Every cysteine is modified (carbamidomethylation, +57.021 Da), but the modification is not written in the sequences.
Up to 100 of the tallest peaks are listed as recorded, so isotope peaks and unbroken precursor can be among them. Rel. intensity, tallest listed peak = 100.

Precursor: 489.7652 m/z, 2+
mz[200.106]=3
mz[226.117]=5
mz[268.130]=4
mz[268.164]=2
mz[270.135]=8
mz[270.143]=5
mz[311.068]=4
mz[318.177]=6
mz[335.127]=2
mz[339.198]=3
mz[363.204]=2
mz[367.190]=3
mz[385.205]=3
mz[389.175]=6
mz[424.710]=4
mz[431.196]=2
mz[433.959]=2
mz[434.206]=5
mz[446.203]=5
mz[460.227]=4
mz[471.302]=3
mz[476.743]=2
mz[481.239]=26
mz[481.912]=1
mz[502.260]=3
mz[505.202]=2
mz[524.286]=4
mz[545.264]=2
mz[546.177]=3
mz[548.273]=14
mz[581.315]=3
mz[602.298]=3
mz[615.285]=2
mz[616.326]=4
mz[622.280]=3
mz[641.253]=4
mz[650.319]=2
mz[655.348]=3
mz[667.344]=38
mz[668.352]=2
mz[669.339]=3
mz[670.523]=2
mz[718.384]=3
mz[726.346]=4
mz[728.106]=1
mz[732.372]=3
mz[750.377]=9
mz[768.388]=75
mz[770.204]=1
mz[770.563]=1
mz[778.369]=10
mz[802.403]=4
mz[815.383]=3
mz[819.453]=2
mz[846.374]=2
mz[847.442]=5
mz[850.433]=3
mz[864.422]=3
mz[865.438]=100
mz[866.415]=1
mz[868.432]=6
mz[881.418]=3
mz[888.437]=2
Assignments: y3 +GNK (318.177), y4 +Y (481.239), y6 +SV (667.344), y7 +T (768.388), y8 +P (865.438), b7 (718.384), y6-NH3 (650.319), y7-H2O (750.377), y8-H2O (847.442), y8-NH3^2 (424.710), b8-NH3 (815.383), int. PTSV (385.205), int. PTSVY (548.273), y6 isotope (668.352)
Suggested sequence: LPTSVYGNK (99%)
Mods: none
Elemental formula: C44H71N11O14
Intensity explained: 65%
Backbone bonds with an ion: 6 of 8
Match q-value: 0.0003
Observed mass: 977.516 Da
Residues the ladder does not order: S4-V5, N8-K9

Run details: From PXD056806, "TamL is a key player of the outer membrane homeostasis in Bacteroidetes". Sample species: Flavobacterium johnsoniae. The study asks what the TamA-like lipoprotein TamL does in the Bacteroidota Flavobacterium johnsoniae, using an IPTG-controlled TamL depletion strain. Cells were grown with IPTG (TamL expressed) or without it (TamL depleted), and outer membrane fractions and outer membrane vesicles were compared by label-free proteomics, with lipidomics and pull-downs as further analyses. Protease: trypsin. Acquisition instrument: timsTOF Pro.